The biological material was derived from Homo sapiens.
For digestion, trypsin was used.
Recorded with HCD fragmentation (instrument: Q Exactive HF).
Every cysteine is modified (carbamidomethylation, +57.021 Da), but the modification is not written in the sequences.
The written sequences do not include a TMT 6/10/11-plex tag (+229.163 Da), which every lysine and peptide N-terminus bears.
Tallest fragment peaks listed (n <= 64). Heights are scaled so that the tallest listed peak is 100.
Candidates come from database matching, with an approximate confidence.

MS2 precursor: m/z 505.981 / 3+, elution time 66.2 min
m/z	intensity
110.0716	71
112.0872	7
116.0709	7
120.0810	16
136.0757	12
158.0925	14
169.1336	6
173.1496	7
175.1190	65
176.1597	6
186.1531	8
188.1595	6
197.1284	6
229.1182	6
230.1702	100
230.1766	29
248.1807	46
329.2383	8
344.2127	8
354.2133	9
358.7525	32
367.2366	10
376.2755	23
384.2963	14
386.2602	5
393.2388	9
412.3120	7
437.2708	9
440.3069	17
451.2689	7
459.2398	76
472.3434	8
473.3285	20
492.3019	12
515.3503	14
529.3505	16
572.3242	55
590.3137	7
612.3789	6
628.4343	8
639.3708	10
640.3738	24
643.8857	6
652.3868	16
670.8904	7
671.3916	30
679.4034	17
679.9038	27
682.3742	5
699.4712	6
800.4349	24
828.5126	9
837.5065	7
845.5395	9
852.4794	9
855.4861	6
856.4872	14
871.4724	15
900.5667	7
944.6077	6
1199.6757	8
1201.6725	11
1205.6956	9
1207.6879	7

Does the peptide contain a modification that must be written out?
Negative.

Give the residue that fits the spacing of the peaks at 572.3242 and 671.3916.
Gap 99.0674: valine (V), residue mass 99.0684.

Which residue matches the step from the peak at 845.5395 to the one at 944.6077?
The gap comes to 99.0682. The residue that fits is valine (V), residue mass 99.0684.

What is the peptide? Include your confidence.
NDLVEALKR
Probability: 99%

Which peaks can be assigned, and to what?
112.0872 (R-NH3 immonium); 158.0925 (y1-NH3+); 175.1190 (y1+); 230.1702 (intact tag); 344.2127 (b1+); 358.7525 (y4++); 459.2398 (b2+); 515.3503 (y2-NH3+); 529.3505 (y7++); 572.3242 (b3+); 628.4343 (y3-NH3+); 671.3916 (b4+); 699.4712 (y4-NH3+); 800.4349 (b5+); 828.5126 (y5-NH3+); 845.5395 (y5+); 871.4724 (b6+); 944.6077 (y6+)

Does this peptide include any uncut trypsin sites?
1 left uncut: after K8.